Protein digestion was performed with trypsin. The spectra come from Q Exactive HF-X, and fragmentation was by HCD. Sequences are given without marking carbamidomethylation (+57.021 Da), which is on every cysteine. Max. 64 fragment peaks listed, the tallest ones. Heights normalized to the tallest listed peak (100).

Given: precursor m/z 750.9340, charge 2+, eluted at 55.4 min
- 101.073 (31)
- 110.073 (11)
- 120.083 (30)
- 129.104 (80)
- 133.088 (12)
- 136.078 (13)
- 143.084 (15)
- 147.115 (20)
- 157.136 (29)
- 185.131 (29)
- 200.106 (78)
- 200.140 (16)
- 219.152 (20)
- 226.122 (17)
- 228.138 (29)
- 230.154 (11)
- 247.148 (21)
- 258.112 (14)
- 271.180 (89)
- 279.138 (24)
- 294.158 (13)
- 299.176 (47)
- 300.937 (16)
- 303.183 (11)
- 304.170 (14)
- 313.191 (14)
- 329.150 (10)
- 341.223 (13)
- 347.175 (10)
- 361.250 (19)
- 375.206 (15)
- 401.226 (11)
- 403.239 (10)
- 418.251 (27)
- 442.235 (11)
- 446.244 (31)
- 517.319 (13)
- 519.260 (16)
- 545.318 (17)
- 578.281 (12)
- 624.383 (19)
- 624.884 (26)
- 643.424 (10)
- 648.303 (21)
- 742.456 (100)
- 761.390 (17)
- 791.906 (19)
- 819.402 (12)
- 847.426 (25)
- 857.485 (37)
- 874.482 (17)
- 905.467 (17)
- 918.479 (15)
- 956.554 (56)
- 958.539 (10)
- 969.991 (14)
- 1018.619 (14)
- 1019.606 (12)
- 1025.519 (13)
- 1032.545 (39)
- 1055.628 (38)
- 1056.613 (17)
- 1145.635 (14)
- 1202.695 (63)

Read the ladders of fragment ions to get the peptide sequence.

Precursor m/z 750.9340, charge 2+, neutral mass 1499.853 Da.

y ions, from the C-terminus, starting at water plus a proton (19.018):
y1 147.115: +128.097 = K
y3 361.250: +214.135 = a gap that fits L/I + T (order open)
y 742.456: +381.206 = residues left unassigned
y 857.485: +115.029 = D
y 956.554: +99.069 = V
y 1055.628: +99.074 = V
y 1202.695: +147.067 = F
Remainder from the last y ion to MH+: 298.17 = residues left unassigned

Take a proton (1.007) as the start and read the b series from the N-terminus:
b2 143.084: +142.077 = maybe A + A
b3 200.106: +57.022 = G
b4 299.176: +99.070 = V
b5 446.244: +147.068 = F
b6 545.318: +99.074 = V

The steps fix <142.077>GVFVVD<381.206><214.135>K, where a mass stands for residues that they leave open.

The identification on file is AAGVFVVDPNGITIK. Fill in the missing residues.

AA weighs 142.074, for the gap of 142.077.
PNGI weighs 381.201, for the gap of 381.206.
TI weighs 214.132, for the gap of 214.135.
Whole peptide: calculated 1499.835 Da, measured 1499.853.

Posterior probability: 99%
Peak annotations: [(147.12, "y1"), (361.25, "y3"), (742.46, "y7"), (857.49, "y8"), (956.55, "y9"), (1055.63, "y10"), (1202.70, "y11"), (143.08, "b2"), (200.11, "b3"), (299.18, "b4"), (446.24, "b5"), (545.32, "b6"), (129.10, "y1-H2O"), (271.18, "a4"), (418.25, "a5"), (517.32, "a6"), (228.14, "AGV internal"), (304.17, "GVF internal"), (375.21, "AGVF internal"), (403.24, "GVFV internal"), (120.08, "F immonium")]
Probable co-eluting peptide: LAQEVQGNEHISALIESEQR [z=3] - b2 185.13, y2 303.18, b3 313.19, b4 442.24, y4 519.26, y5 648.30, y6 761.39, y9 1032.55, y10 1145.64